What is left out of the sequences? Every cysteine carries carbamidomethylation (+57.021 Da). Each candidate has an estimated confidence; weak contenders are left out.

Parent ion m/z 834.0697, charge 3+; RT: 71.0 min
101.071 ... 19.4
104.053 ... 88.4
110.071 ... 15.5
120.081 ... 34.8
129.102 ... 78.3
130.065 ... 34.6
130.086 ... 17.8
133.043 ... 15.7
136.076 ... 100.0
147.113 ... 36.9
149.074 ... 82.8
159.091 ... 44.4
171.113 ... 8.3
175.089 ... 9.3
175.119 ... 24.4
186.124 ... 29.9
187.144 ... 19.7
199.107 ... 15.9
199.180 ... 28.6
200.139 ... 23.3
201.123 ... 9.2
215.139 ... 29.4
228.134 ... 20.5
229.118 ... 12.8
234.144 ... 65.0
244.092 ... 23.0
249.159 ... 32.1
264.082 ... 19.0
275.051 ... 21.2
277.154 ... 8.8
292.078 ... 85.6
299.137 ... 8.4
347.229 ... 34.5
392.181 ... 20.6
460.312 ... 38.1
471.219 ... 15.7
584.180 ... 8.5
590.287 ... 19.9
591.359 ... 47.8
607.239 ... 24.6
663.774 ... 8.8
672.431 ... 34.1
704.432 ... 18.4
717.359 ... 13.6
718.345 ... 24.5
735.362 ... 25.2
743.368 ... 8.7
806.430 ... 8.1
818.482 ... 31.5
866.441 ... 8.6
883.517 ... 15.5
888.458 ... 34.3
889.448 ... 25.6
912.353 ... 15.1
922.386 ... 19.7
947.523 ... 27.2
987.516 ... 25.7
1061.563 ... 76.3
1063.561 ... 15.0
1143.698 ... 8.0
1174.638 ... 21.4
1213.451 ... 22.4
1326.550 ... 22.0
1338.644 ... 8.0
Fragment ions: y1 at 147.11, y2 at 234.14, y3 at 347.23, y4 at 460.31, y5 at 591.36, y6 at 704.43, y7 at 818.48, y8 at 947.52, y9 at 1061.56, y10 at 1174.64, b2 at 292.08, b4 at 584.18, b7 at 912.35, b9 at 1213.45, b9^2 at 607.24, b10 at 1326.55, b10^2 at 663.77, y1-18 at 129.10, y1-17 at 130.09, a2 at 264.08, internal AK at 200.14, internal LS at 201.12, internal LN at 228.13, internal DL at 229.12, internal NE at 244.09, internal LNEN at 471.22, immonium M at 104.05, immonium C(cam) at 133.04, immonium Y at 136.08, immonium W at 159.09
Putative IDs:
- MCYEAKEWDLLNENIMLLSK (prob. 99%)
Modifications: only the fixed ones | Precursor error: +1.0 ppm | From protein: 26S proteasome non-ATPase regulatory subunit 12 (PSMD12, O00232) | Location: 73-92 | Neutral mass: 2499.187 Da

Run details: The sample was sourced from Homo sapiens. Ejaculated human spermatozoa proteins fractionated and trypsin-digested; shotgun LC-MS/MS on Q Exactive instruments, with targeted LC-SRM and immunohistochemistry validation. Recorded for this sample: material: ejaculated spermatozoa. Protein cleavage by trypsin. Fragmentation | HCD.